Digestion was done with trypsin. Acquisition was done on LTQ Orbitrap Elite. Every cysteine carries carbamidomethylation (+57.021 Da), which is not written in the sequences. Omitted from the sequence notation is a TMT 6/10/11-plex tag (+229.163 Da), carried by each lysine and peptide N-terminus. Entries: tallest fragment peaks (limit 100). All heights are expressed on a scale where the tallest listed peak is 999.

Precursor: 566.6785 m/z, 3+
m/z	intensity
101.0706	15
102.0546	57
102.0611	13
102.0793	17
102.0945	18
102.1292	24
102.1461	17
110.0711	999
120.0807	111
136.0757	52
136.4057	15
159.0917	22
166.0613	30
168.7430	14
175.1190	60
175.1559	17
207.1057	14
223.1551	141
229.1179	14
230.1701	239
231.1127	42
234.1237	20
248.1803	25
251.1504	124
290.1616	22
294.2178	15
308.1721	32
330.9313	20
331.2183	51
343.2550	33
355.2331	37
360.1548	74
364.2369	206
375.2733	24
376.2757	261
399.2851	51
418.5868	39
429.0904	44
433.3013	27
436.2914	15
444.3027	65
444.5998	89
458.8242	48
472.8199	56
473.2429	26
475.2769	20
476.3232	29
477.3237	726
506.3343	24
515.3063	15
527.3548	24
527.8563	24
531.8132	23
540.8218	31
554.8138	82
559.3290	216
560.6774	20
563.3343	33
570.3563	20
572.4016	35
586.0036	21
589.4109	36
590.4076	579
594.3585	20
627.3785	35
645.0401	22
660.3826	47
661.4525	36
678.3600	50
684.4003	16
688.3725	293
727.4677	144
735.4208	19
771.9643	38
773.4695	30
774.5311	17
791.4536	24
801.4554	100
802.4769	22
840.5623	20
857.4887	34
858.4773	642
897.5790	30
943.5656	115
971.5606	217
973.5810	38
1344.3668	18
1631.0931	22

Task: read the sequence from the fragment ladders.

The 3+ precursor ion, m/z 566.6785, has neutral mass 1697.014 Da.

y series, C-terminal end first, starting from the mass of water plus a proton (19.018):
y1 376.2757: +357.2579 = K(+229.16)
y2 477.3237: +101.0480 = T
y3 590.4076: +113.0839 = L/I
y4 727.4677: +137.0601 = H
y6 897.5790: +170.1113 = a gap that could be A + V, or G + L/I
From the end of the y ladder to the whole peptide (MH+): 800.44 = an unresolved gap

We read the b series from the N-terminus, starting from a proton (1.007):
b1 331.2183: +330.2110 = T with the terminal +229.16
b2 444.3027: +113.0844 = L/I
b3 559.3290: +115.0263 = D
b4 688.3725: +129.0435 = E
b5 801.4554: +113.0829 = L/I
b6 858.4773: +57.0219 = G
b7 971.5606: +113.0833 = L/I

Assigned peptide TLDELGIHLTK, theoretical mass 1697.013 Da. The ladders do not distinguish L from I.

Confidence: confident, 99%
Annotation:
102.0546,imm. E
110.0711,imm. H
223.1551,internal-IH-CO
229.1179,internal-LD
230.1701,whole tag
251.1504,internal-IH
308.1721,internal-GIH
331.2183,b1
355.2331,y4-H2O 2+
364.2369,y4 2+
376.2757,y1
444.3027,b2
477.3237,y2
554.8138,b8 2+
559.3290,b3
560.6774,prec-H2O 3+
570.3563,y8 2+
572.4016,y3-H2O
590.4076,y3
688.3725,b4
727.4677,y4
801.4554,b5
858.4773,b6
897.5790,y6
943.5656,a7
971.5606,b7